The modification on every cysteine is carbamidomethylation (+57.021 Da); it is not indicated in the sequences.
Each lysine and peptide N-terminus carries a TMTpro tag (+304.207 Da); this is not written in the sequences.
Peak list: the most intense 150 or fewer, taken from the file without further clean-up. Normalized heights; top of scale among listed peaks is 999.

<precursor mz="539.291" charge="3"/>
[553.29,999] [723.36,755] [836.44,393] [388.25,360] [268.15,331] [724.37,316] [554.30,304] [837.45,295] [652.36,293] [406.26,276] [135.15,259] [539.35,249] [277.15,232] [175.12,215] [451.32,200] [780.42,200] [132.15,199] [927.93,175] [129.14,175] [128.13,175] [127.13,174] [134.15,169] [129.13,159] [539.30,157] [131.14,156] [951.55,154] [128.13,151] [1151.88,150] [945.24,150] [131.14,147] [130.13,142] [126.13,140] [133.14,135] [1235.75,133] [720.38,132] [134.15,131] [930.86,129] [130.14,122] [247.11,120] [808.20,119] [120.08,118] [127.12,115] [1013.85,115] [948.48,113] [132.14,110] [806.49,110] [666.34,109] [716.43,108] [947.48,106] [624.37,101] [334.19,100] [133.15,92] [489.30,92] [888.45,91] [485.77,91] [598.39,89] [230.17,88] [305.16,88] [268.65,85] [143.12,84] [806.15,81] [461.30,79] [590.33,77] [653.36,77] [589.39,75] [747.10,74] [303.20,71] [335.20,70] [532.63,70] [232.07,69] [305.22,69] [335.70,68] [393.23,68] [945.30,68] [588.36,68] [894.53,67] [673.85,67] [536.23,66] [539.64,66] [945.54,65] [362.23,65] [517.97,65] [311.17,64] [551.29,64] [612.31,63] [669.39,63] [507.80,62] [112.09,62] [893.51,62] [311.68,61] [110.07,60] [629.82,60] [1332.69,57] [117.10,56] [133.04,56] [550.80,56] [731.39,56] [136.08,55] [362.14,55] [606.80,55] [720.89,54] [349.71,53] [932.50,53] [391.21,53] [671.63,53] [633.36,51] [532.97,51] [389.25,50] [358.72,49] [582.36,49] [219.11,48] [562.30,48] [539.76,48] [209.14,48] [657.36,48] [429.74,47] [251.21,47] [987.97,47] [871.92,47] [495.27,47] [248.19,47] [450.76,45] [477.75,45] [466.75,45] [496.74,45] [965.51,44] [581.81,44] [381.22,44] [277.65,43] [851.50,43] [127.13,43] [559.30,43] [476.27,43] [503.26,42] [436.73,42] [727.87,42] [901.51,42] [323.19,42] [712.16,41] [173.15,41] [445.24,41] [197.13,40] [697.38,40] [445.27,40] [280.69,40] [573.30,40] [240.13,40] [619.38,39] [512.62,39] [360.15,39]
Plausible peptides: {"TM(+15.99)VQLGICAFR": 0.99}
Monoisotopic mass: 1614.8547 Da
Matched intensity: 48%
Order not fixed by the main ion series: I7-C8, A9-F10
Labelled peaks: 553.29: b2+; 723.36: y6+; 836.44: y7+; 724.37: y6+ 13C; 837.45: y7+ 13C; 652.36: b3+; 406.26: b1+; 135.15: tag reporter; 175.12: y1+; 780.42: b4+; 132.15: tag reporter; 129.14: tag reporter; 128.13: tag reporter; 127.13: tag reporter; 134.15: tag reporter; 129.13: tag reporter; 131.14: tag reporter; 128.13: tag reporter; 131.14: tag reporter; 130.13: tag reporter; 126.13: tag reporter; 133.14: tag reporter; 134.15: tag reporter; 130.14: tag reporter; 120.08: imm. F; 127.12: tag reporter; 948.48: y8-NH3+ 13C; 132.14: tag reporter; 666.34: y5+; 716.43: b4-CH4SO+; 947.48: y8-NH3+; 624.37: a3+; 133.15: tag reporter; 305.16: y2-NH3+; 653.36: b3+ 13C; 305.22: tag ion; 393.23: y3+; 588.36: b3-CH4SO+; 536.23: y4-NH3+; 112.09: imm. R-NH3; 893.51: b5+; 133.04: imm. C(cam); 127.13: tag reporter

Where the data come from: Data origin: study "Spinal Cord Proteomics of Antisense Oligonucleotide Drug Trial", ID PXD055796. The sample material stems from Homo sapiens. Experimental condition: run type: fraction series; material: spinal cord tissue; extract: high-pH reversed-phase peptide fraction; fraction: 24. Peptides were produced with trypsin as the protease. Which instrument and fragmentation? Orbitrap Astral and HCD.